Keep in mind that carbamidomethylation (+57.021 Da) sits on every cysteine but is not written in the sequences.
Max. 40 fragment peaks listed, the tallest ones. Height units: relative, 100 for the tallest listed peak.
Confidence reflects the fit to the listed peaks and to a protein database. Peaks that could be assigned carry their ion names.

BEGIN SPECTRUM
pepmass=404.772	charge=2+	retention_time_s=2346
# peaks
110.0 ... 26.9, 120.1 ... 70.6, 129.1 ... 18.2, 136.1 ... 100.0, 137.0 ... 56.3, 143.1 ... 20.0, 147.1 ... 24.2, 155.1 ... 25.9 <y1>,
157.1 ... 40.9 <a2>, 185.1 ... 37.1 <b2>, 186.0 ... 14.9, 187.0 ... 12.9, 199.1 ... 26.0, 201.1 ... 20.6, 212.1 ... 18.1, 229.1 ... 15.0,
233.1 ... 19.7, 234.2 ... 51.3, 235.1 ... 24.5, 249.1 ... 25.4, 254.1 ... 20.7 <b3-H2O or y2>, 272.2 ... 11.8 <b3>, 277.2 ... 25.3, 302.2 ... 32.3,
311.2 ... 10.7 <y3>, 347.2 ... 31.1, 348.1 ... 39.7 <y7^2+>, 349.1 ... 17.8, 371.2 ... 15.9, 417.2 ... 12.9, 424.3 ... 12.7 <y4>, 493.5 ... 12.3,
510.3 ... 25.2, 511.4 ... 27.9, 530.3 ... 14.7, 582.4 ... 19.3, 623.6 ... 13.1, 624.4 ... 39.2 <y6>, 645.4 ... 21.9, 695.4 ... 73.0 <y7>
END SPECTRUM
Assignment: LASIIGVK(+8) [0.99]
PTMs: a heavy SILAC label on K8
Formula: C31[13C]6H69N7[15N]2O10
Share of listed intensity explained: 28%
Protein: E3 ubiquitin-protein ligase MYCBP2 (MYCBP2, O75592)
Location: 4074-4081
Order not fixed by the main ion series: G6-V7

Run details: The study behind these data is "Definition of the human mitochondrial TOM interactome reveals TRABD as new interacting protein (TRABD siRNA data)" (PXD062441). Biological source: Homo sapiens. Proteins were digested with trypsin. Fragmentation was carried out by HCD, with Orbitrap Ascend as the instrument. Low-resolution MS/MS; allow 0.5 m/z on fragment masses.